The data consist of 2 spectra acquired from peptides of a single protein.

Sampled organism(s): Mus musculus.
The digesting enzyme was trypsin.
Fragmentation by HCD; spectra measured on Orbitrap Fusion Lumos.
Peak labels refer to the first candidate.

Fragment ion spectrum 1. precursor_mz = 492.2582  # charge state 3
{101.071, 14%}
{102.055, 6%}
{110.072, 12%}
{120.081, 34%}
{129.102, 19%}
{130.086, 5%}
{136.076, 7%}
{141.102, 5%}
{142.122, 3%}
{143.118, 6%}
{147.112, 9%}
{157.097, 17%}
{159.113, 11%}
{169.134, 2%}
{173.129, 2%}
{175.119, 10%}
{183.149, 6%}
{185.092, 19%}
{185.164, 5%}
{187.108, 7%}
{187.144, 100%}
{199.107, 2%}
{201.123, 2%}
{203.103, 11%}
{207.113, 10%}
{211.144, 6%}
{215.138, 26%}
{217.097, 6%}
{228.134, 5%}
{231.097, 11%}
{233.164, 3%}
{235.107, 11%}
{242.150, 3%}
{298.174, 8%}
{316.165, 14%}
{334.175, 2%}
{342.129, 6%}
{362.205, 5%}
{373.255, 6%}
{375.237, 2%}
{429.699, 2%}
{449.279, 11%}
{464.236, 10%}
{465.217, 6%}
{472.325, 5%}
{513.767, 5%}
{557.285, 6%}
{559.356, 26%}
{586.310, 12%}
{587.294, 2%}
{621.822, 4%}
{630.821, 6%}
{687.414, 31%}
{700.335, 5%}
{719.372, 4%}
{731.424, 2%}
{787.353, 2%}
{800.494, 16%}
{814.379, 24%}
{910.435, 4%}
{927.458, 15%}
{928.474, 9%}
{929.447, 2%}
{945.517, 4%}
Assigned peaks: y1+ +K (147.112), y6+ (700.335), y7+ +N (814.379), y8+ +I (927.458), y8++ (464.236), y9++ +V (513.767), y11++ +FS (630.821), b2+ +TL (215.138), b3+ +F (362.205), b10++ (557.285), y1-H2O+ (129.102), y1-NH3+ (130.086), y8-NH3+ (910.435), y11-H2O++ (621.822), a2+ (187.144), internal SV-CO (159.113), internal SV (187.108), internal FS-CO (207.113), internal FS-H2O (217.097), internal IN (228.134), internal FS (235.107), internal FSV-H2O (316.165), internal FSV (334.175), immonium H (110.072), immonium F (120.081)
Top candidate: TLFSVINNSHNTK (prob. 99%)
Probably mixed in: SPLQSVVVR/2 at m/z 492.79, with y1+ (175.119), b2+ (185.092), b3+ (298.174), y3+ (373.255), y4+ (472.325), y5+ (559.356), y6+ (687.414), y7+ (800.494)

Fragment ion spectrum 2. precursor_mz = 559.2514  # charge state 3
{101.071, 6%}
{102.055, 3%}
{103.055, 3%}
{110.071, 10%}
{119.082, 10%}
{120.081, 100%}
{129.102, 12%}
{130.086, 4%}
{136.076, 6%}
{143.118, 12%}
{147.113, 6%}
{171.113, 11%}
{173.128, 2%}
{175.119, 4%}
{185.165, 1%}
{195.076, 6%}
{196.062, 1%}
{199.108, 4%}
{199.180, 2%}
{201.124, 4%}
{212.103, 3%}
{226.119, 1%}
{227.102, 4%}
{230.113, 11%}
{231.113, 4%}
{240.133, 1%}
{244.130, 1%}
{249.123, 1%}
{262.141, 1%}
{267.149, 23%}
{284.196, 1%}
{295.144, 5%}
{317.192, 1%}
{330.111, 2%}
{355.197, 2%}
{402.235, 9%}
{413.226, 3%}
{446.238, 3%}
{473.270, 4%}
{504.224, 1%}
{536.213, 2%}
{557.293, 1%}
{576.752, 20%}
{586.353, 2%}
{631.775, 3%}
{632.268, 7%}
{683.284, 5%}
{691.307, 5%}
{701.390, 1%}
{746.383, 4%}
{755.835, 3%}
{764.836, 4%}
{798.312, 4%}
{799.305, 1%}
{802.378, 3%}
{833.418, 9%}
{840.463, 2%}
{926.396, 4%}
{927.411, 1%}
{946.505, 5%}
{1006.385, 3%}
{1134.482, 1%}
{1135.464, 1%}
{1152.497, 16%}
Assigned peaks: y1+ +K (147.113), y2+ +D (262.141), y4+ +C(+57.02)N (536.213), y5+ +F (683.284), y6+ +D (798.312), y7+ +K (926.396), y9+ +PE (1152.497), y9++ (576.752), y11++ +TQ (691.307), y12++ +F (764.836), b2+ +FF (295.144), y1-H2O+ (129.102), y1-NH3+ (130.086), y2-H2O+ (244.130), y9-H2O+ (1134.482), y9-NH3+ (1135.464), y10-H2O++ (631.775), y10-NH3++ (632.268), y12-H2O++ (755.835), a2+ (267.149), internal PE-CO (199.108), internal TQ-H2O (212.103), internal QP (226.119), internal PE (227.102), internal TQ (230.113), internal FT-H2O (231.113), internal FT (249.123), internal PEK (355.197), immonium Q (101.071), immonium E (102.055), immonium F (120.081)
Top candidate: FFTQPEKDFC(+57.02)NDK (prob. 99%)

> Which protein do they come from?
Sister chromatid cohesion protein PDS5 homolog A (Pds5a, Q6A026).

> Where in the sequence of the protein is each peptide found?
TLFSVINNSHNTK (169-181), FFTQPEKDFCNDK (1106-1118).

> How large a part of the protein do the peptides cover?
They cover 2% of the protein, 26 of its 1332 residues.